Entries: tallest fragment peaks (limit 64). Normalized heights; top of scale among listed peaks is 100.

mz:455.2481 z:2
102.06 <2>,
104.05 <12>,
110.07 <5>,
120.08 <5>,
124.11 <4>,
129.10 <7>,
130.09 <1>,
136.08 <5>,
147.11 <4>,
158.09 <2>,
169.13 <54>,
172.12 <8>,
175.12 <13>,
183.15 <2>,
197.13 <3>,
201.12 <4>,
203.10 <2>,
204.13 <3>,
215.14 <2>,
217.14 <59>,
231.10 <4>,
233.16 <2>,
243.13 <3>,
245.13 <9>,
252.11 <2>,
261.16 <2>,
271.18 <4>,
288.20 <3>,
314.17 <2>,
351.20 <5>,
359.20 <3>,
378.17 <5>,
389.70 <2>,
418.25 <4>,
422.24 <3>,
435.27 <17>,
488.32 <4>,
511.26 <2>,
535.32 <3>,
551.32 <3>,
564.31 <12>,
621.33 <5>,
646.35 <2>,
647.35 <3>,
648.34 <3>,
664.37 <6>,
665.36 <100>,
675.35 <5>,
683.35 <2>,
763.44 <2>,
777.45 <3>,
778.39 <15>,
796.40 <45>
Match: IMTEFLR
Confidence: 99%
PTMs: none; Formula: C41H68N10O11S; Share of listed intensity explained: 68%; Cleavages seen: 6 of 6; Precursor neutral mass: 908.482 Da; Residues whose order the peaks leave open: none
Ions assigned:
imm(E)	102.06
imm(M)	104.05
imm(F)	120.08
y(1)-NH3	158.09
y(1)	175.12
int TE-CO	203.10
a(2)	217.14
int TE	231.10
int FL-CO	233.16
b(2)	245.13
int FL	261.16
y(2)-NH3	271.18
y(2)	288.20
int TEF	378.17
y(6)-H2O(2+)	389.70
y(3)-NH3	418.25
y(3)	435.27
y(4)	564.31
y(5)-H2O	647.35
y(5)-NH3	648.34
y(5)	665.36
y(6)-H2O	778.39
y(6)	796.40

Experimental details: Sample: Vibrio cholerae O1 biovar El Tor str. N16961. Sample conditions: material: cell lysate immunoprecipitate; genotype: wild type with empty vector control; treatment: anti-FLAG pull-down; medium: LB; time: mid-log phase. Digestion of the proteins employed trypsin. Precursors were fragmented using HCD; instrument: Q Exactive Plus.